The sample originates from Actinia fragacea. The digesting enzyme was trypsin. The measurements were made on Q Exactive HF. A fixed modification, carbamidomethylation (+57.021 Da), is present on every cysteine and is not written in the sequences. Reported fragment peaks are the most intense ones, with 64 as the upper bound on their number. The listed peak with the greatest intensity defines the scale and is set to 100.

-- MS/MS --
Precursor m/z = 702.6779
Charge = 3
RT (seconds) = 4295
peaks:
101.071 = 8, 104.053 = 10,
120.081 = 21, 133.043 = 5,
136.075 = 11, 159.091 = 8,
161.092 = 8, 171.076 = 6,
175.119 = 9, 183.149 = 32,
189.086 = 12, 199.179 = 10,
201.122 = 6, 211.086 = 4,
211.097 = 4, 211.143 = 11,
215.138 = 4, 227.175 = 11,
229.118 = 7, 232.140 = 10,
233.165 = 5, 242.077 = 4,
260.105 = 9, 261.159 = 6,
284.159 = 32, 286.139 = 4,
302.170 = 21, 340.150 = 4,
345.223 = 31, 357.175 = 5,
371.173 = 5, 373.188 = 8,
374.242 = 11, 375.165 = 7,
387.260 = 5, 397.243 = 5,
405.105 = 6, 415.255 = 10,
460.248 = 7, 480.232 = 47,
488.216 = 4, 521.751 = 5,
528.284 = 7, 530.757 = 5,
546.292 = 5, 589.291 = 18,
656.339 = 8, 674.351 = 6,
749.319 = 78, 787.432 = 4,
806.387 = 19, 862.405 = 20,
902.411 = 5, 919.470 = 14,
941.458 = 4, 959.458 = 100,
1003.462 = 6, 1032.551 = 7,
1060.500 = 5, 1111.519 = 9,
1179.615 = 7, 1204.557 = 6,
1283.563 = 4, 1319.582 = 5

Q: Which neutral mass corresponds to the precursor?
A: It comes to 2105.012 Da, via (m/z − 1.00728) × 3.

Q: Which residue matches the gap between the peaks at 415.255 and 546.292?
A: The difference is 131.037, which corresponds to methionine (M), residue mass 131.040.

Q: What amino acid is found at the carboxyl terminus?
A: R, that is, arginine.

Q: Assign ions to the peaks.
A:
imm Q	101.071
imm M	104.053
imm C(cam)	133.043
a2	161.092
b2-H2O	171.076
y1	175.119
internal PI-CO	183.149
b2	189.086
internal IL-CO	199.179
internal SI	201.122
internal PI	211.143
internal IL	227.175
internal LD	229.118
y2	232.140
internal MQ	260.105
b3-H2O	284.159
internal LDG	286.139
b3	302.170
y3	345.223
internal QLD	357.175
internal PIC	371.173
internal LMQ	373.188
y6^2	375.165
a4	387.260
b4-H2O	397.243
internal CED	405.105
b4	415.255
y4	460.248
y8^2	480.232
internal MQLD	488.216
y9-H2O^2	521.751
b5-H2O	528.284
y9^2	530.757
b5	546.292
y5	589.291
b6-H2O	656.339
b6	674.351
y6	749.319
b7	787.432
y7	862.405
y8	959.458
y9	1060.500
y11	1204.557
y12	1319.582

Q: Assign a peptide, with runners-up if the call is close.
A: TSILMQLDGSTPICEDIGR (very high)